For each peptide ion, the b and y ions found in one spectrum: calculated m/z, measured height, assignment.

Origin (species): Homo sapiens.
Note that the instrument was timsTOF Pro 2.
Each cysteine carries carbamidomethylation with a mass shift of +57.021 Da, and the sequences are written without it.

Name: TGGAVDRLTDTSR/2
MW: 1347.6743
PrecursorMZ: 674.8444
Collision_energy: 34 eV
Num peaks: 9
216.098 846 b3
287.135 601 b4
363.199 612 y3
386.203 102 b5
579.273 581 y5
657.331 734 b7
692.357 428 y6
986.490 999 b10
1174.570 316 b12

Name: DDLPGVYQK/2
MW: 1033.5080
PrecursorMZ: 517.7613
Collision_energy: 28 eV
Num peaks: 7
275.171 336 y2
344.145 228 b3
438.235 297 y3
594.325 215 y5
597.288 323 b6
691.377 999 y6
804.461 108 y7

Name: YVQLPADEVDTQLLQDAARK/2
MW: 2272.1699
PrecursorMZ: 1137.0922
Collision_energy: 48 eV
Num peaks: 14
303.214 276 y2
374.251 310 y3
391.198 999 b3
445.288 609 y4
504.282 723 b4
560.315 562 y5
601.334 551 b5
688.374 597 y6
801.458 230 y7
916.441 574 b8
1015.509 264 b9
1130.536 689 b10
1143.648 896 y10
1258.675 126 y11

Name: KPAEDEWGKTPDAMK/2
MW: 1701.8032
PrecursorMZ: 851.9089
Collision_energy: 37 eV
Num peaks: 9
541.262 999 b5
561.270 866 y5
670.304 799 b6
790.413 982 y7
856.384 166 b7
1041.500 833 b9
1142.548 833 b10
1162.556 866 y10
1354.627 166 b12

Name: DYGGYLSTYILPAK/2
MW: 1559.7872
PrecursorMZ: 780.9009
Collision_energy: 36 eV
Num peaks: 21
279.098 214 b2
315.203 309 y3
336.119 235 b3
393.140 440 b4
428.287 358 y4
541.371 220 y5
556.204 238 b5
669.288 492 b6
704.434 257 y6
756.320 104 b7
805.482 214 y7
857.368 67 b8
892.514 999 y8
1005.598 345 y9
1020.431 128 b9
1133.515 241 b10
1168.661 140 y10
1225.683 76 y11
1246.599 37 b11
1282.704 269 y12
1343.652 119 b12

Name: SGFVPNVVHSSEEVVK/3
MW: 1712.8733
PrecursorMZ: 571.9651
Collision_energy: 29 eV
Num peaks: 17
292.129 279 b3
391.198 264 b4
507.267 172 y9^2
556.801 145 y10^2
613.822 127 y11^2
662.349 999 y12^2
685.323 142 b13^2
711.883 384 y13^2
777.399 110 y7
785.417 145 y14^2
813.928 242 y15^2
914.458 132 y8
1013.526 386 y9
1112.595 137 y10
1226.638 97 y11
1323.690 115 y12
1369.638 25 b13

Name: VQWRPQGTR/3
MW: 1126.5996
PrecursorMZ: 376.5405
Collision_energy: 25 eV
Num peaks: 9
231.127 125 y4^2
357.704 44 y6^2
450.744 999 y7^2
461.247 123 y4
477.251 88 b8^2
514.773 556 y8^2
558.299 607 y5
570.315 145 b4
714.401 112 y6

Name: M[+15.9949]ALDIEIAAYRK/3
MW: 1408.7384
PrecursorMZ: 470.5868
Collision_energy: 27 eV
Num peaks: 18
219.080 220 b2
269.161 316 y4^2
332.164 116 b3
447.191 76 b4
466.277 285 y3
482.285 251 y8^2
537.314 999 y4
539.798 265 y9^2
560.275 231 b5
596.340 243 y10^2
608.352 872 y5
631.859 260 y11^2
632.324 150 b11^2
689.317 423 b6
721.436 226 y6
850.478 274 y7
873.439 96 b8
1078.589 99 y9

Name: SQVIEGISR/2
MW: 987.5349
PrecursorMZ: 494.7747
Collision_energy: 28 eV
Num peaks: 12
216.098 301 b2
315.166 230 b3
375.235 446 y3
432.257 299 y4
557.293 100 b5
561.299 651 y5
614.314 136 b6
674.383 999 y6
727.398 98 b7
773.452 709 y7
814.430 58 b8
901.510 134 y8

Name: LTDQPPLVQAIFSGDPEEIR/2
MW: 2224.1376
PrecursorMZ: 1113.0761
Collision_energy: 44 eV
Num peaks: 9
643.341 999 y5
815.389 105 y7
864.483 641 b8
902.421 410 y8
992.541 284 b9
1162.574 526 y10
1233.611 294 y11
1361.670 252 y12
1670.875 263 y15